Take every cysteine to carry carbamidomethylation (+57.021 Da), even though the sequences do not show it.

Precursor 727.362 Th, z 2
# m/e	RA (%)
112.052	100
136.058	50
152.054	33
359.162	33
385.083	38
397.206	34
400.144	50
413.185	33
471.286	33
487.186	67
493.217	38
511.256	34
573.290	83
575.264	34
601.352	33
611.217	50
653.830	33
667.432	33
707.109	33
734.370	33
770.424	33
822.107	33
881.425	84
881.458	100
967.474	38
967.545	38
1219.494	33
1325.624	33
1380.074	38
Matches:
1. KDDTIPAIISHDE | 99%
Mods: none | Formula: C62H100N16O24 | Calculated monoisotopic mass: 1452.7096 Da | Protein: Methionine aminopeptidase (map, P0AE20) | Protein positions: 252-264 | Taxon: Escherichia coli
Explained peaks: 359.162 b3 | 400.144 y3 | 487.186 y4 | 573.290 b5 | 653.830 b12^2+ | 881.425 y8 | 967.545 b9 | 1325.624 y12

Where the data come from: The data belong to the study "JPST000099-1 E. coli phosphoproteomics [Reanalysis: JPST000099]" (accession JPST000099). Organism(s): Escherichia coli. Sample details: extract: phosphopeptide enrichment. Digestion enzyme: trypsin. Instrument | TripleTOF 5600.